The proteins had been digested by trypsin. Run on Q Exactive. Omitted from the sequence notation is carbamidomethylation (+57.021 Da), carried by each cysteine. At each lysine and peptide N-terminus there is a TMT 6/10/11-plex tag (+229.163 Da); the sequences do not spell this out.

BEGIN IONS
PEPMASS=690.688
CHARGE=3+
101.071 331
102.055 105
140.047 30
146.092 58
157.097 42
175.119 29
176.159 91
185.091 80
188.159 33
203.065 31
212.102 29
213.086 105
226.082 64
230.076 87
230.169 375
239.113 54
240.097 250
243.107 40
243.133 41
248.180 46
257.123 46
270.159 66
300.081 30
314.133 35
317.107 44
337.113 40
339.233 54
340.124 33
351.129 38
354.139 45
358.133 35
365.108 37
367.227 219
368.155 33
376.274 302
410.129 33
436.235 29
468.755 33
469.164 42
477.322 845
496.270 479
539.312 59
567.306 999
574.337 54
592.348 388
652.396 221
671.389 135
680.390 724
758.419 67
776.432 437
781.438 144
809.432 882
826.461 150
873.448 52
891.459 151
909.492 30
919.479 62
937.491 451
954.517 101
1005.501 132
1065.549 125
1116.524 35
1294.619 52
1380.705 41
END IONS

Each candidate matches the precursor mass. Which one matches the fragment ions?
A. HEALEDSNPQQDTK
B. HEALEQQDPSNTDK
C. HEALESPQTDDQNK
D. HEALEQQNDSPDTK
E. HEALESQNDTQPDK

Candidate D.

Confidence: confident
Peak annotations:
376.274  y_1
477.322  y_2
592.348  y_3
776.432  y_5
891.459  y_6
1005.501  y_7
367.227  b_1
496.270  b_2
567.306  b_3
680.390  b_4
809.432  b_5
937.491  b_6
1065.549  b_7
1294.619  b_9
574.337  y_3-H2O
671.389  y_4-H2O
758.419  y_5-H2O
873.448  y_6-H2O
1116.524  y_8-NH3
919.479  b_6-H2O
339.233  a_1
539.312  a_3
652.396  a_4
781.438  a_5
909.492  a_6
157.097  internal SP-CO
185.091  internal SP
203.065  internal DS
213.086  internal PD
230.076  internal ND
243.107  internal QN
243.133  internal LE
257.123  internal QQ
314.133  internal PDT
317.107  internal NDS
358.133  internal QND
101.071  Q immonium
102.055  E immonium
230.169  tag ion